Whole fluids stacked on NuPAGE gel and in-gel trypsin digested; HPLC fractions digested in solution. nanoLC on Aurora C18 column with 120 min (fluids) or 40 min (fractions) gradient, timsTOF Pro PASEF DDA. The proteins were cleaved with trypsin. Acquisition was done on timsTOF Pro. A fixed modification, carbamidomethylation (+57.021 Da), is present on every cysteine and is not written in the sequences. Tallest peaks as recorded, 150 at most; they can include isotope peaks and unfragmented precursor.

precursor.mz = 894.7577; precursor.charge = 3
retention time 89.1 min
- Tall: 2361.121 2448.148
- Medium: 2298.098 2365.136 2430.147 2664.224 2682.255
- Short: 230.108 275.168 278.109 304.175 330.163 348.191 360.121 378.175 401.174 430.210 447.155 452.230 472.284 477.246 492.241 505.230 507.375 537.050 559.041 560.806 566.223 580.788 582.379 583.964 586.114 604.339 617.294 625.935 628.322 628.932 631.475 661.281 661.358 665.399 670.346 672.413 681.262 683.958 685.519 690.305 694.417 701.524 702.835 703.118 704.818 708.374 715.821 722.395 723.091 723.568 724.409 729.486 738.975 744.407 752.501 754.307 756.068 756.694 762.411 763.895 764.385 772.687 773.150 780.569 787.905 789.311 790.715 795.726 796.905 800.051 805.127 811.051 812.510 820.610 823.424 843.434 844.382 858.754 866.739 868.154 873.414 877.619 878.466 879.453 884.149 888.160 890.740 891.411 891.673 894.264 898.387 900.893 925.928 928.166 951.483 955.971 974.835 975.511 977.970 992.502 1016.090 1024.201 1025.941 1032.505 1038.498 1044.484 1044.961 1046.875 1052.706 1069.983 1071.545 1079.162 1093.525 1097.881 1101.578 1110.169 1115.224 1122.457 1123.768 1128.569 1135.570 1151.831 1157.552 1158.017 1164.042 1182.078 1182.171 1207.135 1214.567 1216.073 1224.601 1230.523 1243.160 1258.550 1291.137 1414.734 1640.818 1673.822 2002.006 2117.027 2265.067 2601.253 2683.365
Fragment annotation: 275.168 [y2 +QK]; 628.322 [y10^2+]; 1673.822 [y13 +FDR]; 2002.006 [y16 +TLN]; 2117.027 [y17 +D]; 2361.121 [y19 +PM[+15.9949]]; 2448.148 [y20 +S]; 566.223 [b5]; 992.502 [y16-18^2+]; 2430.147 [y20-18]; 1216.073 [y20-17^2+]; 900.893 [b15-18^2+]; 2682.255 [prec]; 330.163 [internal DTL]; 360.121 [internal PM[+15.9949]D]; 447.155 [internal SPM[+15.9949]D]
Sequence: SFSPM[+15.9949]DTLNFDRPFM[+15.9949]IFITDQK
Assignment confidence: tentative, 60%
Close rivals: something unlisted (tentative, 40%)